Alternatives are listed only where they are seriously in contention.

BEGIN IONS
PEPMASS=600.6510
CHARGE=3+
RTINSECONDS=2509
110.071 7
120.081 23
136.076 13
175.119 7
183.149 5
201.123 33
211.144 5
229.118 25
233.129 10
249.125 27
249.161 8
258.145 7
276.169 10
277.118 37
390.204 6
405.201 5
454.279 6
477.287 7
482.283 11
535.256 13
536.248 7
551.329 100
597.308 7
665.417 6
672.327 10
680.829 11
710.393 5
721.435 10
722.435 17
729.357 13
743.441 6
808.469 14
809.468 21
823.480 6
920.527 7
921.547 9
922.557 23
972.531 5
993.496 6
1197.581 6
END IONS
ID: LYGPTNFSPIIN[Deamidated]HVAR (90%)
Formula: C83H126N22O23
Matched intensity: 19%
Backbone bonds with an ion: 6 of 15
From protein: Copine-3 (CPNE3, A5PJY9)
Residues: 391-406
Species: Bos taurus
Residues the ladder does not order: L1-S8, H13-A15
Fragment assignments:
110.07	immonium H
120.08	immonium F
136.08	immonium Y
175.12	y(1)
233.13	y(4)-NH3^2
249.16	a(2)
482.28	y(4)
597.31	y(5)
710.39	y(6)
823.48	y(7)
920.53	y(8)

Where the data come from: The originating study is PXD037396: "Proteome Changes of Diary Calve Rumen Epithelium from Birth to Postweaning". The analysed material came from Bos taurus. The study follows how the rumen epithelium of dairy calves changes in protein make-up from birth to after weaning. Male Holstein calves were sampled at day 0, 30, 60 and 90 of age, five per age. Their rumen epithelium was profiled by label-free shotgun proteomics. Experimental condition: strain: Holstein; material: rumen epithelium. The digestion used trypsin. Recorded with HCD fragmentation (instrument: Q Exactive HF).